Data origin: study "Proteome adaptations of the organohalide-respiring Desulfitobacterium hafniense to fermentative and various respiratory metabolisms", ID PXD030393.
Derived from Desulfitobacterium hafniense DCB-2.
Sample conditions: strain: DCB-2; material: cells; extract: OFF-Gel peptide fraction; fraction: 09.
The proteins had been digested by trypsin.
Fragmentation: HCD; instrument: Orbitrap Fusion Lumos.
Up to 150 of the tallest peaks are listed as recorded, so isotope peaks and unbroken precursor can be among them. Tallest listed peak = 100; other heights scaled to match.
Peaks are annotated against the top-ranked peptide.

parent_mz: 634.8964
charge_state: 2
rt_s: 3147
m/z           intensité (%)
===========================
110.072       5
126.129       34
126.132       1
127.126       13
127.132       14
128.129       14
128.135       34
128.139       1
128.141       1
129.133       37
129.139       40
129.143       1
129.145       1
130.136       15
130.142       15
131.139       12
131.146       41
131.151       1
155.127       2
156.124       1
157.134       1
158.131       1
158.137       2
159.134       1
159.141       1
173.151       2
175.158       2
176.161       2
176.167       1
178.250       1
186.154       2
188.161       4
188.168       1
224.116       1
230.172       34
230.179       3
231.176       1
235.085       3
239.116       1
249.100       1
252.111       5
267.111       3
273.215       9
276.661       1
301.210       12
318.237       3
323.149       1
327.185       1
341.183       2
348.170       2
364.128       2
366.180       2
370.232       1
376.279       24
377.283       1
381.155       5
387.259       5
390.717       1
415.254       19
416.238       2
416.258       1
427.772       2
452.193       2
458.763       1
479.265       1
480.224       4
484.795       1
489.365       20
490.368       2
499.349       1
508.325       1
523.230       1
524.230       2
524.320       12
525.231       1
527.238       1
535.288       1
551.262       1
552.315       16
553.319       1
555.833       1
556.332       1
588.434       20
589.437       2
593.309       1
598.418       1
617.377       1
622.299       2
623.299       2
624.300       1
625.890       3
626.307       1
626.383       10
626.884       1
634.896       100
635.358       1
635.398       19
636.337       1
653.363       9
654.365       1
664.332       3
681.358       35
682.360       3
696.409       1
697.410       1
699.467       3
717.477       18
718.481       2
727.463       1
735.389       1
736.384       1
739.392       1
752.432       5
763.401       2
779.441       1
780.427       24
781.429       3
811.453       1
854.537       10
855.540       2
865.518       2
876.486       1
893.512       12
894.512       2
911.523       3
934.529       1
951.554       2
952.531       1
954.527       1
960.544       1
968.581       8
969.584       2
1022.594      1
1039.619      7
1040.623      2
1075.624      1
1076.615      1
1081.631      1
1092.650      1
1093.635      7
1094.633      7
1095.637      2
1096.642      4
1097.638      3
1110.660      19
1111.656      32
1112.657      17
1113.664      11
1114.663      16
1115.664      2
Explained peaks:
precursor++	634.896
tag reporter	131.146
tag reporter	129.139
tag reporter	129.133
b4+	681.358
tag reporter	128.135
whole tag	230.172
tag reporter	126.129
b5+	780.427
y1+	376.279
y2+	489.365
y3+	588.434
b2+	415.254
precursor++ iso1	635.398
y4+	717.477
b3+	552.315
tag reporter	130.142
tag reporter	130.136
tag reporter	128.129
tag reporter	127.132
tag reporter	127.126
a3+	524.320
b6+	893.512
tag reporter	131.139
b1+	301.210
y5+	854.537
precursor-NH3++	626.383
a1+	273.215
a4+	653.363
y6+	968.581
a5+	752.432
internal-NH	252.111
imm. H	110.072
a2+	387.259
internal-NHE	381.155
internal-NHEV	480.224
y4-H2O+	699.467
internal-HE	267.111
b4+ iso1	682.360
b4-NH3+	664.332
precursor-H2O++	625.890
b5+ iso1	781.429
internal-HEV	366.180
a6+	865.518
b6+ iso1	894.512
b4++	341.183
y6-NH3+	951.554
internal-HEV-H2O	348.170
y4+ iso1	718.481
y5++	427.772
b5-NH3+	763.401
y3+ iso1	589.437
y5+ iso1	855.540
y2+ iso1	490.368
y6+ iso1	969.584
precursor-NH3++ iso1	626.884
internal-NH-CO	224.116
y1+ iso1	377.283
b6-NH3+	876.486
y6++	484.795
tag reporter	129.143
internal-HEVI	479.265
b2+ iso1	416.258
b5++	390.717
tag reporter	129.145
tag reporter	126.132
a4+ iso1	654.365
tag reporter	131.151
internal-HE-H2O	249.100
b3+ iso1	553.319
tag reporter	128.141
tag reporter	128.139
whole tag iso1	231.176
b3-NH3+	535.288
internal-HE-CO	239.116
Call: [TMT6plex]-ANHEVIK[TMT6plex]
Chance of being right: 0.99
Theoretical neutral mass: 1267.7654 Da; Precursor error: +10.1 ppm; Bond coverage: 6 of 6; From protein: Citryl-CoA lyase (Dhaf_4207, B8FTX2); Residues: 96-102; Taxon: Desulfitobacterium hafniense; Order not fixed by the main ion series: none